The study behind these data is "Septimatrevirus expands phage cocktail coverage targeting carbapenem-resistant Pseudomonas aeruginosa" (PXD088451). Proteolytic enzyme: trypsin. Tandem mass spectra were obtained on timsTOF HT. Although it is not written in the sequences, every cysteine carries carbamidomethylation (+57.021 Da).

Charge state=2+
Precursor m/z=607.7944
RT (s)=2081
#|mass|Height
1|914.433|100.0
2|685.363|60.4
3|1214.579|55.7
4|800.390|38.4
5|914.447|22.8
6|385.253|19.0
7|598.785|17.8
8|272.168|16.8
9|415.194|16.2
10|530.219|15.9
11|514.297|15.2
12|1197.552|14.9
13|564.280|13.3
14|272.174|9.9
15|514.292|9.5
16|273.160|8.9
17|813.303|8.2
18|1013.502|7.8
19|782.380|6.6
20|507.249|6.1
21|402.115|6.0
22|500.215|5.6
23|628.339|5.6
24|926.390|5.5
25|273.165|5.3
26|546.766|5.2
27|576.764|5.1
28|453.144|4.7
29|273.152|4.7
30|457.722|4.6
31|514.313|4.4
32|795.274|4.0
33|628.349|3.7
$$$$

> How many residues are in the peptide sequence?
Peptide length = 12 residues.

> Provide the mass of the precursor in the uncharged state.
Result 1213.574 Da; calc: (m/z − 1.00728) × 2.

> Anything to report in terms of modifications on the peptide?
Modifications to report: none.

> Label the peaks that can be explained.
y2 = 272.174 | y3 = 385.253 | b5 = 415.194 | y8++ = 457.722 | y9++ = 507.249 | y4 = 514.297 | b6 = 530.219 | y11++ = 564.280 | prec-H2O++ = 598.785 | y5 = 628.339 | y6 = 685.363 | y7-H2O = 782.380 | y7 = 800.390 | b9-NH3 = 813.303 | y8 = 914.433 | b10-NH3 = 926.390 | y9 = 1013.502 | prec = 1214.579

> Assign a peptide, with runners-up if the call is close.
SGGVNDGNELPR (prob. 0.99)